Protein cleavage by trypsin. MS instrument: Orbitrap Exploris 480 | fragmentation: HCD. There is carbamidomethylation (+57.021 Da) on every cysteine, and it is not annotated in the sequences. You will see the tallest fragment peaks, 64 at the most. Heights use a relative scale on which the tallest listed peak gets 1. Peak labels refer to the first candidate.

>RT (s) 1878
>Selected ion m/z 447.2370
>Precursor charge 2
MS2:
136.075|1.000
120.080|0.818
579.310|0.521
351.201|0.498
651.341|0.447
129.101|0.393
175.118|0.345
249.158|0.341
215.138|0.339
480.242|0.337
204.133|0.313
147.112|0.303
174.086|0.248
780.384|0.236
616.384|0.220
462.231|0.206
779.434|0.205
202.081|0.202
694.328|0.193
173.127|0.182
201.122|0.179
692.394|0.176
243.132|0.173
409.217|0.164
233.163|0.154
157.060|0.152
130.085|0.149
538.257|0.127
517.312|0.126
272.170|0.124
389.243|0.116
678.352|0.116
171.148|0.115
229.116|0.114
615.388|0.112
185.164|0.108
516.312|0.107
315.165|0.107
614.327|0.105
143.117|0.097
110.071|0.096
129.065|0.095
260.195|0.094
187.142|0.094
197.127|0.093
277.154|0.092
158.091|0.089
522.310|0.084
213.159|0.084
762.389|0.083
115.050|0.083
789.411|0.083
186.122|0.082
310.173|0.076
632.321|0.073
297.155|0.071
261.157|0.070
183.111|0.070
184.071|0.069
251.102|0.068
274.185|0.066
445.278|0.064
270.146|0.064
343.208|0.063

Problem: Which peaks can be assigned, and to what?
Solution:
immonium F	120.080
y5	579.310
y3	351.201
y1-H2O	129.101
y4	480.242
y2	204.133
y1	147.112
a2	174.086
y4-H2O	462.231
b2	202.081
y6	692.394
y1-NH3	130.085
b3	315.165
y2-H2O	186.122
b3-H2O	297.155
b2-H2O	184.071

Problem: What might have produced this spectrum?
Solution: NSLVEFGK (99%)

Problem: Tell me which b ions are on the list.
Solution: b2 and b3.

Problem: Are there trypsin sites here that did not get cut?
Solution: Count: 0.